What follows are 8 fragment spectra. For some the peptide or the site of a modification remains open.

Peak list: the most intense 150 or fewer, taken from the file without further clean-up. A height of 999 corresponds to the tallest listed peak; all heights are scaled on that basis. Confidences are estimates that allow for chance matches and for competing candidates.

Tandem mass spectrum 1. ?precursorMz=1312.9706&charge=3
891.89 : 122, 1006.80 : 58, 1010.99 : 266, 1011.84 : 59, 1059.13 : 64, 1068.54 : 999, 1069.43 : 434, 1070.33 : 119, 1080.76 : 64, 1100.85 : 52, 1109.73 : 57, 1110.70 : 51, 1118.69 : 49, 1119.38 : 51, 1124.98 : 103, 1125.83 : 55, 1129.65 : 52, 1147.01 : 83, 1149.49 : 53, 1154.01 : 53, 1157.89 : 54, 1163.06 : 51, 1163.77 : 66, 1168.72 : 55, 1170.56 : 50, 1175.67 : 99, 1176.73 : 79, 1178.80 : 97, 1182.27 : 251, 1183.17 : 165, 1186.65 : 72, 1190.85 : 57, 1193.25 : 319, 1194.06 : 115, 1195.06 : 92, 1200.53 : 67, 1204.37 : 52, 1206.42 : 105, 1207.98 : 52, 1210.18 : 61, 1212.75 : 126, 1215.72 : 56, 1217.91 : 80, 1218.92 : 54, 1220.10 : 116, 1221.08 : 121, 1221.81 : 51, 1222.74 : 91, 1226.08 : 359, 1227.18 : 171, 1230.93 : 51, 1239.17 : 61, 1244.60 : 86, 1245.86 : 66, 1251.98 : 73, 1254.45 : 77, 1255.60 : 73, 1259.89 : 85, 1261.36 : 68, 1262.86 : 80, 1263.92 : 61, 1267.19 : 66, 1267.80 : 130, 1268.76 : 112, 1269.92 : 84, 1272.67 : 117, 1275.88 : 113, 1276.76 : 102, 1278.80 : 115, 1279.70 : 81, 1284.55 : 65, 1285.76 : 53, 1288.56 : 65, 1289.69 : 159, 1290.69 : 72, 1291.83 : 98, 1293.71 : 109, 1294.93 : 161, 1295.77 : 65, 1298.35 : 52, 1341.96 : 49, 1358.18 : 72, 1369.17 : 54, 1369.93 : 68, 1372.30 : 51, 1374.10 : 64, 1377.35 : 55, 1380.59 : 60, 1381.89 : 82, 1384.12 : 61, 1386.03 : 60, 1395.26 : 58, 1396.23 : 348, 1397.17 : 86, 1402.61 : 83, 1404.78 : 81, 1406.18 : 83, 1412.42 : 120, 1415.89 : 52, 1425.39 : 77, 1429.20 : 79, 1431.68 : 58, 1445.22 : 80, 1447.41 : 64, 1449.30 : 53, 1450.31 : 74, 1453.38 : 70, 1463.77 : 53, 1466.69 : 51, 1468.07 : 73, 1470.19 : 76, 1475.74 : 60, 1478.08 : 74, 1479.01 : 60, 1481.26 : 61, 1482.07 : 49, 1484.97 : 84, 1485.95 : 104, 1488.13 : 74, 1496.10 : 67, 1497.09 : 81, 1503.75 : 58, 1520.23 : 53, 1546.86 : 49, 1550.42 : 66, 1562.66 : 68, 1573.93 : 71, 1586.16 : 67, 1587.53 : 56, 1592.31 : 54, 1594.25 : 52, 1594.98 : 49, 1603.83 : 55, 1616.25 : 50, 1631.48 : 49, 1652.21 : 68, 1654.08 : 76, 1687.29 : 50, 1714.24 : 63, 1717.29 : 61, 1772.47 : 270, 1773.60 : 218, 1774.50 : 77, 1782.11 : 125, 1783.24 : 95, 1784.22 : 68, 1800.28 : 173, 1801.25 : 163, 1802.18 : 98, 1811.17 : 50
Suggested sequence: unassigned

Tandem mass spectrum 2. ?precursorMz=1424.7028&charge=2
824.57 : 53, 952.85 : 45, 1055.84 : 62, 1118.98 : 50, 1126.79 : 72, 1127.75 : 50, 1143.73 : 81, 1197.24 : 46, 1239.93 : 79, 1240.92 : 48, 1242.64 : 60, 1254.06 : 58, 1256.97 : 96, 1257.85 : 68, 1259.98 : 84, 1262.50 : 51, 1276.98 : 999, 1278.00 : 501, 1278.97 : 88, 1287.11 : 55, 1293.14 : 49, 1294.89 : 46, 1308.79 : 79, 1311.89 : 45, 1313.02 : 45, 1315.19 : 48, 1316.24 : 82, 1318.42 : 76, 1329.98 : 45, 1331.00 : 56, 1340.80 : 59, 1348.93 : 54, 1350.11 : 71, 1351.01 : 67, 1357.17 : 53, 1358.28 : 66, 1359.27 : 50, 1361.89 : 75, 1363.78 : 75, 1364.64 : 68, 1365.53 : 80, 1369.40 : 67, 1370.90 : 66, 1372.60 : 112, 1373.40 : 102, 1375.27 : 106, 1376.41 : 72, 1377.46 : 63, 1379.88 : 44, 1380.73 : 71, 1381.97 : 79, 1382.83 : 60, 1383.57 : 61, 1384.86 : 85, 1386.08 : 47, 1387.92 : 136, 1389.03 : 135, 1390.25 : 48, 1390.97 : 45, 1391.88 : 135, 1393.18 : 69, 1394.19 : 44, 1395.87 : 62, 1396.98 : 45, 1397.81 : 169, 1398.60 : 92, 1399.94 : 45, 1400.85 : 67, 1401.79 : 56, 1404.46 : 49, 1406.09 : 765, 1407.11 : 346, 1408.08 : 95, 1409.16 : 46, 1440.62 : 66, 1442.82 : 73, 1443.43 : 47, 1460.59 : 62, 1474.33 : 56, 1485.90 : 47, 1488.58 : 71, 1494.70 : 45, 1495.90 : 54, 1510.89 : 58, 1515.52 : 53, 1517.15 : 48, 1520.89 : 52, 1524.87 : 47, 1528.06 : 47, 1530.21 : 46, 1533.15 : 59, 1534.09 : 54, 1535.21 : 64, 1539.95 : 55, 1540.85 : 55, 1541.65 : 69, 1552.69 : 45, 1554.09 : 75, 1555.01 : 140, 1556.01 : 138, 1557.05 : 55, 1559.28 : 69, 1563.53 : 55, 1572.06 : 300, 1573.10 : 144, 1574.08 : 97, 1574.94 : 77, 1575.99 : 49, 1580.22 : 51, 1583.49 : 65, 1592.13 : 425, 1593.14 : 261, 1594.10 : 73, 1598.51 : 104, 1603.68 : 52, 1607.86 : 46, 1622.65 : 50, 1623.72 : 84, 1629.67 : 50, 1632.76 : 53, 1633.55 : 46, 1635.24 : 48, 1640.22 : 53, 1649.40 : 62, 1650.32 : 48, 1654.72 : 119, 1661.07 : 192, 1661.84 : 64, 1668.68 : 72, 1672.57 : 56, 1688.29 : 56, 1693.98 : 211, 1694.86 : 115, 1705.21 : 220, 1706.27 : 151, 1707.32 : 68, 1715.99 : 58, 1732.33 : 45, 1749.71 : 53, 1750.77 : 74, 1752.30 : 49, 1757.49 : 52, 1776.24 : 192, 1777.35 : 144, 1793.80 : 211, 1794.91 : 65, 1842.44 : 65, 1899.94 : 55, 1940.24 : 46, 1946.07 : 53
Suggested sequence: IYAFNEGNYALWEPNLQSYINSLK at M+1 (0.45); alternatively something unlisted (0.55)
Ion assignments: 952.85 is y8, 1126.79 is b10-17, 1127.75 is b10-17 iso1, 1143.73 is b10, 1239.93 is b11-17, 1240.92 is b11-17 iso1, 1256.97 is b11, 1257.85 is b11 iso1, 1259.98 is y11-17, 1276.98 is y11, 1278.00 is y11 iso1, 1387.92 is y12-18, 1389.03 is y12-18 iso1, 1406.09 is y12, 1407.11 is y12 iso1, 1555.01 is b13-17, 1556.01 is b13-17 iso1, 1572.06 is b13, 1573.10 is b13 iso1, 1592.13 is y13, 1593.14 is y13 iso1, 1705.21 is y14, 1706.27 is y14 iso1, 1776.24 is y15, 1777.35 is y15 iso1

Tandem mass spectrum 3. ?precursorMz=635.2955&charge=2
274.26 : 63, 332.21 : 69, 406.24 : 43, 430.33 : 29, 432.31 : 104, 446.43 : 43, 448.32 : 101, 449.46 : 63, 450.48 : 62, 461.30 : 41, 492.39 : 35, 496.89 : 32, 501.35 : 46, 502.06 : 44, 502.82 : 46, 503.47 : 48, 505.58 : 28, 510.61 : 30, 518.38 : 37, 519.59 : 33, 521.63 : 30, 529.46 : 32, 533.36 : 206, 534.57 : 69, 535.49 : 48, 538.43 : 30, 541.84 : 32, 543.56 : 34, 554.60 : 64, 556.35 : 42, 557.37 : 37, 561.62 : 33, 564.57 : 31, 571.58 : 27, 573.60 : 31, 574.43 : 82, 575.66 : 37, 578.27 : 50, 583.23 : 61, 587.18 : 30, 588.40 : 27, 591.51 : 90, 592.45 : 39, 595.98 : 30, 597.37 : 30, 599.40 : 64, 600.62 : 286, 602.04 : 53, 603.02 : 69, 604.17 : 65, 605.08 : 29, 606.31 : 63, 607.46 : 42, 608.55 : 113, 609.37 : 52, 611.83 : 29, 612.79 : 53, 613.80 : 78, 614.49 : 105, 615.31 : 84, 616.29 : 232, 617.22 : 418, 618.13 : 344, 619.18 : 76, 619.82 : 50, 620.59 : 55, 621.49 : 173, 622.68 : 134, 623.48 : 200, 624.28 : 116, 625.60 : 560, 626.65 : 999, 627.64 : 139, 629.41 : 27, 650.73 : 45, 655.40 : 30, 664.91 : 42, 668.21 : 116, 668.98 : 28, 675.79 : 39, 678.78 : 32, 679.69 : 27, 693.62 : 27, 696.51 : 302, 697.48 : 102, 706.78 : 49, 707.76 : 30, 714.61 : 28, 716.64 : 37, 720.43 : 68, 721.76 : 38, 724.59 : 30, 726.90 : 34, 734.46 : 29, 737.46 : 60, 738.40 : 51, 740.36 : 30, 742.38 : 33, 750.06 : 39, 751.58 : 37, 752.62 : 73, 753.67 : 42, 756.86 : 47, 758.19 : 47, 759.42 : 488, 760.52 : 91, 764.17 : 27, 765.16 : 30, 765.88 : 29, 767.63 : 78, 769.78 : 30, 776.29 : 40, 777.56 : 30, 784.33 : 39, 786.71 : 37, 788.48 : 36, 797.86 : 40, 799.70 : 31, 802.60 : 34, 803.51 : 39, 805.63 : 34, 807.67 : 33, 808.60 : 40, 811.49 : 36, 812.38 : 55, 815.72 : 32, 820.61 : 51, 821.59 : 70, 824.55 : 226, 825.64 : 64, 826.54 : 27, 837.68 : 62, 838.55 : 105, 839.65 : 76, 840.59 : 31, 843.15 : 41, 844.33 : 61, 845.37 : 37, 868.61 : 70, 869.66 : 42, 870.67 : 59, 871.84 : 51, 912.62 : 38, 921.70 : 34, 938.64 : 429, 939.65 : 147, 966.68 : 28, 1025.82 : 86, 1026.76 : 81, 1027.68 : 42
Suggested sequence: LW[+31.9898]NGAYTGAER (0.90)
Mass error: -1.7 ppm; Residues the ladder does not order: L1-W2, G4-A5, G8-R11
Ion assignments: 432.31 is y4, 446.43 is b3, 533.36 is y5, 556.35 is b5-18, 574.43 is b5, 626.65 is parent-18(2+), 696.51 is y6, 697.48 is y6 iso1, 720.43 is b6-17, 737.46 is b6, 824.55 is y8, 825.64 is y8 iso1, 838.55 is b7, 938.64 is y9, 939.65 is y9 iso1

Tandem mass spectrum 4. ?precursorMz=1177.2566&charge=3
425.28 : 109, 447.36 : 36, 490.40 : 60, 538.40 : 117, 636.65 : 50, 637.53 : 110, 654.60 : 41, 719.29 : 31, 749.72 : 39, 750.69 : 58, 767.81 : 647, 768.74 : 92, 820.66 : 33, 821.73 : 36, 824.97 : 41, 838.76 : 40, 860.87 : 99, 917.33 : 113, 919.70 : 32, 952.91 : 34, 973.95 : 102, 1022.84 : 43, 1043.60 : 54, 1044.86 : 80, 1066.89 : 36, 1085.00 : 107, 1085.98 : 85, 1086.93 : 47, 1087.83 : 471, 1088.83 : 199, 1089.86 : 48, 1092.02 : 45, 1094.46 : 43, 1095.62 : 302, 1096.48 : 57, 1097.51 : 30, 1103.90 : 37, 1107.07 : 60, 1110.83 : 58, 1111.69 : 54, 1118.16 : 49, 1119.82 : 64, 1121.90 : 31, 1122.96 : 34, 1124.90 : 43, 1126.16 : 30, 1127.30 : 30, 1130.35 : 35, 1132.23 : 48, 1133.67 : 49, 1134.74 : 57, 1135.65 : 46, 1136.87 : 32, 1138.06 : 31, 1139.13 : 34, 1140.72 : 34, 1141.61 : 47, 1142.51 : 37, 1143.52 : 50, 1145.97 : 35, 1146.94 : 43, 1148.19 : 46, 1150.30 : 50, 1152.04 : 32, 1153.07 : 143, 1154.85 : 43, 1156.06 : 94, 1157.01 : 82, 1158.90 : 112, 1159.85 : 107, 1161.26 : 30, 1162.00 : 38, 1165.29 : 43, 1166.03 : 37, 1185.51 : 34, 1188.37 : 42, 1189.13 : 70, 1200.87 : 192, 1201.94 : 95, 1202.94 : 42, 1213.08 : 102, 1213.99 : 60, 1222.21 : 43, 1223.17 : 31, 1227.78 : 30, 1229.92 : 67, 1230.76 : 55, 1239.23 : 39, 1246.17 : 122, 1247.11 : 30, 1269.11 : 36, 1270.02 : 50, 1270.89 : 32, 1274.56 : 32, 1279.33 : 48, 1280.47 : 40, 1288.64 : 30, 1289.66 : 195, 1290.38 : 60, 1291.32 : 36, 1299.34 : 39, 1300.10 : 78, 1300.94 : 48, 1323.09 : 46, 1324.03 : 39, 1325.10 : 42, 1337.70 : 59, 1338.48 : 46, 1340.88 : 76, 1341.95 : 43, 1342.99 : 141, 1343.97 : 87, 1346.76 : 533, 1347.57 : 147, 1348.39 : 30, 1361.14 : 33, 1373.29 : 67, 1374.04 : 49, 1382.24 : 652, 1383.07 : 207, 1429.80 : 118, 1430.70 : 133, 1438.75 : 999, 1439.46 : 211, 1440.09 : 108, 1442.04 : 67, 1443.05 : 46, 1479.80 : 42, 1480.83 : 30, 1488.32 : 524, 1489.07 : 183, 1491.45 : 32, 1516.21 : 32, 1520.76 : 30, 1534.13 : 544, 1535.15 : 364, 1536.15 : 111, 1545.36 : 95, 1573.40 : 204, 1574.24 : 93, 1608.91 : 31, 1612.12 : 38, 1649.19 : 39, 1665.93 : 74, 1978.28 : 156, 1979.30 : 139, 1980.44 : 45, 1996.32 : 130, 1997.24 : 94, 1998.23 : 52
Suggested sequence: QAGGAGLVLANSDADGGELIADPHVLPATN[+0.9840]VDAQSGK (0.45); alternatively QAGGAGLVLANSDADGGELIADPHVLPATNVDAQ[+0.9840]SGK (0.05); alternatively something unlisted (0.50)
The doubt is over which residue is modified.
Ion assignments for the first candidate: 538.40 is b7-17, 636.65 is b8-18, 637.53 is b8-17, 654.60 is b8, 749.72 is b9-18, 767.81 is b9, 768.74 is b9 iso1, 838.76 is b10, 952.91 is b11, 1022.84 is b12-17, 1095.62 is y22(2+), 1154.85 is b13, 1213.08 is b26-18(2+), 1246.17 is y25(2+), 1340.88 is b15, 1341.95 is b15 iso1, 1346.76 is y27(2+), 1382.24 is y28(2+), 1438.75 is y29(2+), 1488.32 is y30(2+), 1573.40 is y32(2+), 1978.28 is b22-18, 1979.30 is b22-18 iso1, 1996.32 is b22, 1997.24 is b22 iso1

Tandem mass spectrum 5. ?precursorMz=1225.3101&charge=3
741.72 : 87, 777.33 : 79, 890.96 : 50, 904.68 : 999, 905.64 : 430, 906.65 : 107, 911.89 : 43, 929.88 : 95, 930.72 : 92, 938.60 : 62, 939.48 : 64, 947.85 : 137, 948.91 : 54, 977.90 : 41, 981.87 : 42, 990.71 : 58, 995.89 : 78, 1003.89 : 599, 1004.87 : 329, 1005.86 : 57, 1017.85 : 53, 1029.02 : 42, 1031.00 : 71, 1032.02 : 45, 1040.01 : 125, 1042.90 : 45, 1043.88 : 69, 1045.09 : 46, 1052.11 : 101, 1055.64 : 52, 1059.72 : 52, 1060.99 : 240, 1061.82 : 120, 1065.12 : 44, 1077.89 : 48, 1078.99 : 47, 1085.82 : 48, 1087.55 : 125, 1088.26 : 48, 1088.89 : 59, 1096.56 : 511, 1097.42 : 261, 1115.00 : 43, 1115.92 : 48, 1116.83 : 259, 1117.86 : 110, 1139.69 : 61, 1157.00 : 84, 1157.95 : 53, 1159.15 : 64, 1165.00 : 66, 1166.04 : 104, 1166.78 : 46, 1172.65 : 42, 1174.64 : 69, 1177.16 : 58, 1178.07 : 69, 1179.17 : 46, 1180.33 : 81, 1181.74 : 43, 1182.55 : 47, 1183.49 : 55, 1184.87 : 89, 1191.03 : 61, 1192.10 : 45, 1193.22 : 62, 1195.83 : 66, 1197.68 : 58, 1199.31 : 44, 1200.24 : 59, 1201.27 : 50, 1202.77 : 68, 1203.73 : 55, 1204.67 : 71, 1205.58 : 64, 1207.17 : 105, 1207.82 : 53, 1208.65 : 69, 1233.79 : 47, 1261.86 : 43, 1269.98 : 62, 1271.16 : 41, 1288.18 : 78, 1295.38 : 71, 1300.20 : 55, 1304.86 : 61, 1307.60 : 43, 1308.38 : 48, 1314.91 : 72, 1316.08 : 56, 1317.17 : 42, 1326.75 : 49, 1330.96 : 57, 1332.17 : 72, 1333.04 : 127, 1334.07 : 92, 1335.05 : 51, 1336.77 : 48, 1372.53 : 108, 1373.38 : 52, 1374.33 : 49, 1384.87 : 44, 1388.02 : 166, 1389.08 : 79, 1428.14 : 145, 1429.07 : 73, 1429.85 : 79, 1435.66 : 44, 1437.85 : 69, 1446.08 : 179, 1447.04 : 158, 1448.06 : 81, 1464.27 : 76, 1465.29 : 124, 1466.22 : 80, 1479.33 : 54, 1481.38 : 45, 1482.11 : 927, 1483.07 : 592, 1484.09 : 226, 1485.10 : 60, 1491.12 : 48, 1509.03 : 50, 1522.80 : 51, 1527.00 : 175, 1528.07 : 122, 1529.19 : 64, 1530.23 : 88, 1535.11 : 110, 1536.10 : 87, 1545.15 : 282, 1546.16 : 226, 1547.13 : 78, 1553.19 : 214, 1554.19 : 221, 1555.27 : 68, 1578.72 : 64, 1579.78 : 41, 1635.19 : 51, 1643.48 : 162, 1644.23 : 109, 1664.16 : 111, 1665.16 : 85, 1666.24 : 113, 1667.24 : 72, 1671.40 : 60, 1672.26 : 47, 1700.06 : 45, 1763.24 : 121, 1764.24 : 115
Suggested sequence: M[+15.9949]ALWLDAIEN[+0.9840]HPTVQSAILAPDLNLENANIIQK at M+1 (0.30); alternatively something unlisted (0.70)
Ion assignments: 947.85 is b17(2+), 1052.11 is b19-18(2+), 1060.99 is b19(2+), 1087.55 is b20-18(2+), 1096.56 is b20(2+), 1174.64 is b10, 1372.53 is y25(2+) or b25(2+), 1384.87 is y12, 1482.11 is y13, 1483.07 is y13 iso1, 1530.23 is b28(2+), 1643.48 is b30(2+)

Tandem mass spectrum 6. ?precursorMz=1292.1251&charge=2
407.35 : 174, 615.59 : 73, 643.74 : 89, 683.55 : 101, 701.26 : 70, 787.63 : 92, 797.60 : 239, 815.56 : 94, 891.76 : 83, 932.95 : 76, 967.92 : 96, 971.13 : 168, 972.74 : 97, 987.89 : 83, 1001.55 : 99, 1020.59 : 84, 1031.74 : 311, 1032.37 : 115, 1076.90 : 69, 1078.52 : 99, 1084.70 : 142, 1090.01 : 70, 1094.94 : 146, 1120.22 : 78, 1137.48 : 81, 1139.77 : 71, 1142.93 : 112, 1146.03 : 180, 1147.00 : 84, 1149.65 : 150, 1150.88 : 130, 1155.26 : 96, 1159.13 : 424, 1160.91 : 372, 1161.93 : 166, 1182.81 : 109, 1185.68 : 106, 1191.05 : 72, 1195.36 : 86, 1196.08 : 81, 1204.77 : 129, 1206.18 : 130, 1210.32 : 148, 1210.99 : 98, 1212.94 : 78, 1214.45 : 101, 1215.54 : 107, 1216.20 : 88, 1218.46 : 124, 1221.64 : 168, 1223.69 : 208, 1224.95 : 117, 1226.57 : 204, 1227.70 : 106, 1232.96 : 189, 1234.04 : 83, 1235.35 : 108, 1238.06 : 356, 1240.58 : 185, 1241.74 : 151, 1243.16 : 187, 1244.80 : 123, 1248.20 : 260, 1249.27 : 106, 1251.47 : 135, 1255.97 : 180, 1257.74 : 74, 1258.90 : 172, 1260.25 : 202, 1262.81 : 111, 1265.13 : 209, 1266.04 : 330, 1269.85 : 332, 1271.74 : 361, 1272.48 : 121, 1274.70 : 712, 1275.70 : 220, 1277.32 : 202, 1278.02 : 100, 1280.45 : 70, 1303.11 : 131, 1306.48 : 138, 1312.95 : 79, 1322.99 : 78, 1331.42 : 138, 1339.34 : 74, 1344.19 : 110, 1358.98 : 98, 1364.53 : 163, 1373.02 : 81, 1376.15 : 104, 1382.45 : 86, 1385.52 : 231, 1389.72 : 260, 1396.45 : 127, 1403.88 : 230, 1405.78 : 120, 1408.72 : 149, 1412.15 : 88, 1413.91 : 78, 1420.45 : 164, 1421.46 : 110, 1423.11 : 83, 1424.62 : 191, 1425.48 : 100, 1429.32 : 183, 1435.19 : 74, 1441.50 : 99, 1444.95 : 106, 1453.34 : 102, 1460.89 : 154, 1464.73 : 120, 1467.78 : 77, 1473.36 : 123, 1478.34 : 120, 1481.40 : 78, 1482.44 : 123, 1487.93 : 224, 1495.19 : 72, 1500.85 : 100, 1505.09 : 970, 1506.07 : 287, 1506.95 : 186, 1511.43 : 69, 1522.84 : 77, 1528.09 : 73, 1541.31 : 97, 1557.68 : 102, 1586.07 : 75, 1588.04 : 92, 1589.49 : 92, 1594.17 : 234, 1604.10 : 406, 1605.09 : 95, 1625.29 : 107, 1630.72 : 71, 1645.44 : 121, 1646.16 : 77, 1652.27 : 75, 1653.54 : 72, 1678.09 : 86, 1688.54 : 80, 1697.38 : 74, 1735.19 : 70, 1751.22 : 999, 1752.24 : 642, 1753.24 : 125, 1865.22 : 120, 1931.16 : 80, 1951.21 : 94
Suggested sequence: EYNNPTIFVTENGFNQVHAPYK at M+1 (0.70); alternatively something unlisted (0.30)
Ion assignments: 407.35 is b3 or y3, 615.59 is y5, 815.56 is b7-17, 932.95 is y16(2+), 1031.74 is y18(2+), 1142.93 is y10-18, 1146.03 is y20(2+), 1160.91 is y10, 1257.74 is y11-17, 1274.70 is y11, 1275.70 is y11 iso1, 1403.88 is y12, 1423.11 is b12, 1505.09 is y13, 1506.07 is y13 iso1, 1586.07 is y14-18, 1604.10 is y14, 1605.09 is y14 iso1, 1751.22 is y15, 1752.24 is y15 iso1, 1951.21 is b17-17

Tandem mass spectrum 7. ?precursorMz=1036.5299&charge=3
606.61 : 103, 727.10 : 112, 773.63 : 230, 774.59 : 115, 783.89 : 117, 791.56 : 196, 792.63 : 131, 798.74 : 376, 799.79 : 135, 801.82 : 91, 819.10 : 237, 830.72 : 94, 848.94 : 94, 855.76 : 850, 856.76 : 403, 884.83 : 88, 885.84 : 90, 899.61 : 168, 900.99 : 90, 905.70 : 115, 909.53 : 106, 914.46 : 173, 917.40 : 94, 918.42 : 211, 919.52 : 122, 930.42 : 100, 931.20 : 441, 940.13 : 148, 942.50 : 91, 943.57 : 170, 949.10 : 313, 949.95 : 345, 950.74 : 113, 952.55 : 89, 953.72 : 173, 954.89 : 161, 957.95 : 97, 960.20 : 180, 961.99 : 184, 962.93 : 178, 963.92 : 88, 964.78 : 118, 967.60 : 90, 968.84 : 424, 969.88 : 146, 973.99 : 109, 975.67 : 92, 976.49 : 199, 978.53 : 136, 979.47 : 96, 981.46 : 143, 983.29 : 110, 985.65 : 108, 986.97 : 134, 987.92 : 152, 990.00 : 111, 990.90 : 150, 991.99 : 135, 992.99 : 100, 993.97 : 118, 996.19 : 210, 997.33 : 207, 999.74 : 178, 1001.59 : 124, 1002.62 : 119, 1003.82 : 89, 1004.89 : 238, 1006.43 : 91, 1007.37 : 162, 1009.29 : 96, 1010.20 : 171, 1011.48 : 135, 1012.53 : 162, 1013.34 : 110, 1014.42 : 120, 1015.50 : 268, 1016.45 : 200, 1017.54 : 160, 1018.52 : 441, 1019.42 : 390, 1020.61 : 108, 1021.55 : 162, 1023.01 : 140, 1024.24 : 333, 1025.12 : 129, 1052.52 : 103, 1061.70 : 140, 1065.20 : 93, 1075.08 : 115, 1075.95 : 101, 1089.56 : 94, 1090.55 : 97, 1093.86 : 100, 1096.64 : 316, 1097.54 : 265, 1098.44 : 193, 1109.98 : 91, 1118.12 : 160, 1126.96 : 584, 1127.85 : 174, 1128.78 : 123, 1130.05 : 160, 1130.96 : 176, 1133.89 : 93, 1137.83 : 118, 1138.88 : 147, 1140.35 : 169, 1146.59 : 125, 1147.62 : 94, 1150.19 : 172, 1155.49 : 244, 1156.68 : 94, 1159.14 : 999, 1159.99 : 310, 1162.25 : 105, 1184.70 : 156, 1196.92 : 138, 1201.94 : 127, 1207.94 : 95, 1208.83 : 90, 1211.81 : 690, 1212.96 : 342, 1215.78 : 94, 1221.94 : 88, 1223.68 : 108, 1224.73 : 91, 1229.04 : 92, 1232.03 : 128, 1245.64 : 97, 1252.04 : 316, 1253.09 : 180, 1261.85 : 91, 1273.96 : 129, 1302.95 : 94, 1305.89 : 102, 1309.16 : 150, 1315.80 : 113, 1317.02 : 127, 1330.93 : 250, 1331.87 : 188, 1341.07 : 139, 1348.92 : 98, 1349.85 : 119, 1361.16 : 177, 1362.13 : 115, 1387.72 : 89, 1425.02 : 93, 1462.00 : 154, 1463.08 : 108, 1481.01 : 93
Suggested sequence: GGTEFLSVGPMFLLDEQ[+0.9840]TSEIGPTNVVLR (0.75); alternatively GGTEFLSVGPMFLLDEQTSEIGPTNVVLR at M+1 (0.10); alternatively something unlisted (0.15)
Either deamidation, or the instrument picked a heavier isotope.
Ion assignments for the first candidate: 791.56 is b8, 798.74 is y7, 799.79 is y7 iso1, 855.76 is y8, 856.76 is y8 iso1, 968.84 is y9, 969.88 is y9 iso1, 1130.96 is y20(2+), 1159.14 is y21(2+), 1223.68 is b12, 1224.73 is b12 iso1

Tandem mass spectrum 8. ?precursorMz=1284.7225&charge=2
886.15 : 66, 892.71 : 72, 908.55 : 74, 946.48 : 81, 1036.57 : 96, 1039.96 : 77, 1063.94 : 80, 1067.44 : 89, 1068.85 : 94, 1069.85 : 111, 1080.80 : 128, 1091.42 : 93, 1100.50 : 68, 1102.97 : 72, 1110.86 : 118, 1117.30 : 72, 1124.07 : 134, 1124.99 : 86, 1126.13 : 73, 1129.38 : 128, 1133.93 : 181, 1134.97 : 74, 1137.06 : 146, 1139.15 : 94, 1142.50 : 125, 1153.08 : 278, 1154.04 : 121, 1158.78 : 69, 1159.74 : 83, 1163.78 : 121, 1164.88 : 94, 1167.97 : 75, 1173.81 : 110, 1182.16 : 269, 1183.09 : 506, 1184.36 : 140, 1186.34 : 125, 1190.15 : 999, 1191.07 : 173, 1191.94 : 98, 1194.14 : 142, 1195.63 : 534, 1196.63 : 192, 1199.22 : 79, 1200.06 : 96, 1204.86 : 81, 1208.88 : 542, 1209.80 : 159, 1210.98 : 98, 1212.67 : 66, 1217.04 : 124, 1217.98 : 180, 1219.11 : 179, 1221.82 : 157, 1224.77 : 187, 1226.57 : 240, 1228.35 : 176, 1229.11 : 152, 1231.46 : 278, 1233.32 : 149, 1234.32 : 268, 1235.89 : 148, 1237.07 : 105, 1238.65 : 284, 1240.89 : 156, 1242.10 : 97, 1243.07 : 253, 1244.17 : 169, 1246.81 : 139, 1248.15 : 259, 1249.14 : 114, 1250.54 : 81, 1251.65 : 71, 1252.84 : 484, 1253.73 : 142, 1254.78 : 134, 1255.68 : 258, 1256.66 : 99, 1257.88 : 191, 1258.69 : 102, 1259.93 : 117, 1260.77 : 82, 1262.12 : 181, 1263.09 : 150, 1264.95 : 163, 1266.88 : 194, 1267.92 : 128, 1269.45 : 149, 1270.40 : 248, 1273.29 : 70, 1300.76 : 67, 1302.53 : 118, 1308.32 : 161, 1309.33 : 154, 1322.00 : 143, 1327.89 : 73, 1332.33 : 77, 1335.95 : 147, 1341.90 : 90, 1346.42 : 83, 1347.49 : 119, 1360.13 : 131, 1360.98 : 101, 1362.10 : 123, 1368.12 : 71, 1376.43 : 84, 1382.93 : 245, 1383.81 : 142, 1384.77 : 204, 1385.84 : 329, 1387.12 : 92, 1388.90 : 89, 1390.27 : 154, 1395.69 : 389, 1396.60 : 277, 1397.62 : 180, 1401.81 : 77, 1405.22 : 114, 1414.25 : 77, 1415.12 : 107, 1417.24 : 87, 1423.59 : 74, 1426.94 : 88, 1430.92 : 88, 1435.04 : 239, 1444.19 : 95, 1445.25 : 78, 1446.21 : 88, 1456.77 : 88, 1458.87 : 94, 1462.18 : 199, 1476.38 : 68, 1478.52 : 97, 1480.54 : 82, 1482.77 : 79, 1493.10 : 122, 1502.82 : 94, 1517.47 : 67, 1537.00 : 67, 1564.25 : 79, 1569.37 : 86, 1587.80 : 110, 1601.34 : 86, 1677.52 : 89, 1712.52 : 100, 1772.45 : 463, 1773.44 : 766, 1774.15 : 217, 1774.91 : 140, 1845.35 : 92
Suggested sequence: none found

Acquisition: Source organism: Selaginella moellendorffii. Peptides were generated by digestion with trypsin. The instrument in this experiment was Orbitrap Fusion Lumos. MS2 resolution: low (0.5 m/z tolerance).